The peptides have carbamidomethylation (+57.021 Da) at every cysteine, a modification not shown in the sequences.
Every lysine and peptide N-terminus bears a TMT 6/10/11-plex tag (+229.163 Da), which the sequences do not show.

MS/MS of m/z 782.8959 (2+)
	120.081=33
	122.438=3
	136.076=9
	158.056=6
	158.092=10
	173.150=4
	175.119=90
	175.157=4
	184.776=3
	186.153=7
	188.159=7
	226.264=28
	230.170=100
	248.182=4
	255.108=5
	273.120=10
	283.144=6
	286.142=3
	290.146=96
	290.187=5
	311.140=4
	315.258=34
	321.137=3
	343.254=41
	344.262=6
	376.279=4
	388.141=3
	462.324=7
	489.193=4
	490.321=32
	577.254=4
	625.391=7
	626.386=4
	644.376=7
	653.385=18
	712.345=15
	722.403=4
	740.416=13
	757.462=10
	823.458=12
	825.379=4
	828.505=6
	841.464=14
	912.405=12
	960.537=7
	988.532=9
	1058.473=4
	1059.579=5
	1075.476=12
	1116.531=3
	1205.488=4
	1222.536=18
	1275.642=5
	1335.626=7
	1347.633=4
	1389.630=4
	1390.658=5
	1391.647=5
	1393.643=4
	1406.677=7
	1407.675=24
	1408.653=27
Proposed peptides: {"LFYSTFATDDR": "very strong, 99%"}
Elemental formula: C69[13C]4H106N15[15N]O22 | Theoretical neutral mass: 1563.7772 Da | Precursor mass error: +0.0 ppm | Explained intensity: 72% | Bond coverage: 9 of 10 | Species: Homo sapiens | Observed mass: 1563.777 Da | Order taken from the database: T8-D9
What each peak is:
	120.081=33 (Imm-F)
	122.438=3 (unassigned)
	136.076=9 (Imm-Y)
	158.056=6 (unassigned)
	158.092=10 (y1-17)
	173.150=4 (unassigned)
	175.119=90 (y1)
	175.157=4 (unassigned)
	184.776=3 (unassigned)
	186.153=7 (unassigned)
	188.159=7 (unassigned)
	226.264=28 (unassigned)
	230.170=100 (cleaved tag)
	248.182=4 (unassigned)
	255.108=5 (unassigned)
	273.120=10 (y2-17)
	283.144=6 (internal-FY-28)
	286.142=3 (unassigned)
	290.146=96 (y2)
	290.187=5 (unassigned)
	311.140=4 (internal-FY)
	315.258=34 (a1)
	321.137=3 (unassigned)
	343.254=41 (b1)
	344.262=6 (unassigned)
	376.279=4 (unassigned)
	388.141=3 (unassigned)
	462.324=7 (a2)
	489.193=4 (y4-17)
	490.321=32 (b2)
	577.254=4 (y5)
	625.391=7 (a3)
	626.386=4 (unassigned)
	644.376=7 (unassigned)
	653.385=18 (b3)
	712.345=15 (unassigned)
	722.403=4 (b4-18)
	740.416=13 (b4)
	757.462=10 (unassigned)
	823.458=12 (b5-18)
	825.379=4 (y7)
	828.505=6 (unassigned)
	841.464=14 (b5)
	912.405=12 (y8)
	960.537=7 (a6)
	988.532=9 (b6)
	1058.473=4 (unassigned)
	1059.579=5 (b7)
	1075.476=12 (y9)
	1116.531=3 (unassigned)
	1205.488=4 (unassigned)
	1222.536=18 (y10)
	1275.642=5 (b9)
	1335.626=7 (unassigned)
	1347.633=4 (unassigned)
	1389.630=4 (unassigned)
	1390.658=5 (unassigned)
	1391.647=5 (unassigned)
	1393.643=4 (unassigned)
	1406.677=7 (unassigned)
	1407.675=24 (unassigned)
	1408.653=27 (unassigned)

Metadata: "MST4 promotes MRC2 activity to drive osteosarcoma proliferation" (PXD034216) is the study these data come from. The analysed material came from Homo sapiens. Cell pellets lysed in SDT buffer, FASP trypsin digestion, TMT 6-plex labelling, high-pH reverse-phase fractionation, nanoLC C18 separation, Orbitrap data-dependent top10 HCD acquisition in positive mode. The sample: strain: SaOS-2; material: osteosarcoma cells; tmt mix: MST4 overexpression and empty vector control, three replicates each. Digestion: trypsin. Setup: Orbitrap Fusion, HCD.